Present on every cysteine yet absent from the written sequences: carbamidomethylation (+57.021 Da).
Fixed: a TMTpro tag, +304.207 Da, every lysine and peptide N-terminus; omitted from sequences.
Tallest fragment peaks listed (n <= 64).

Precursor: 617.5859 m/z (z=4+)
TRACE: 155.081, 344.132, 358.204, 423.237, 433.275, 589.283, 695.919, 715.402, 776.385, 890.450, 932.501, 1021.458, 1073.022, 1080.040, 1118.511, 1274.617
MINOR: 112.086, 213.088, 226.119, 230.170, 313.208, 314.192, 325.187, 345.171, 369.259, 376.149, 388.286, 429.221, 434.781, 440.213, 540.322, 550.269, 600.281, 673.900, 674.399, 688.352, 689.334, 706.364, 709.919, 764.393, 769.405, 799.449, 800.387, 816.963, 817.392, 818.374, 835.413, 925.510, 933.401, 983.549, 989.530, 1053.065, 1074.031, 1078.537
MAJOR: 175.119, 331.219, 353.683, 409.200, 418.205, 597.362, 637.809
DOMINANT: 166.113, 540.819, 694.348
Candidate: KMPDLPGAVDEPYDRR
Confidence: confident, 99%
Calculated mass: 2466.3186 Da | Mass error: -1.7 ppm | Bonds covered: 11 of 15 | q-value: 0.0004 | From protein: Kynurenine--oxoglutarate transaminase 1 (KYAT1, Q16773) | Organism: Homo sapiens | Observed mass: 2466.314 Da
Identified fragments:
- imm R-NH3, 112.086
- internal PG, 155.081
- y_2++, 166.113
- y_1, 175.119
- internal PD, 213.088
- internal PGA, 226.119
- y_2-H2O, 313.208
- y_2-NH3, 314.192
- internal PGAV, 325.187
- y_2, 331.219
- y_5-NH3++, 345.171
- y_5++, 353.683
- b_1++, 369.259
- internal PYD, 376.149
- y_6-H2O++, 409.200
- y_6++, 418.205
- y_3-NH3, 429.221
- b_2++, 434.781
- internal PGAVD, 440.213
- b_4++, 540.819
- y_10++, 589.283
- b_5++, 597.362
- y_11++, 637.809
- b_7++, 674.399
- y_5-H2O, 688.352
- y_5-NH3, 689.334
- y_12++, 694.348
- y_5, 706.364
- b_8++, 709.919
- y_14++, 800.387
- b_10++, 816.963
- y_6-H2O, 817.392
- y_6-NH3, 818.374
- y_6, 835.413
- y_7-NH3, 933.401
- y_11, 1274.617

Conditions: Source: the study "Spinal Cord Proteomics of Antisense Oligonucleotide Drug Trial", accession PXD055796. Biological source: Homo sapiens. The sample: run type: fraction series; material: spinal cord tissue; extract: high-pH reversed-phase peptide fraction; fraction: 86. Proteins were proteolysed with trypsin. The measurements used Orbitrap Astral as the mass spectrometer and HCD for fragmentation.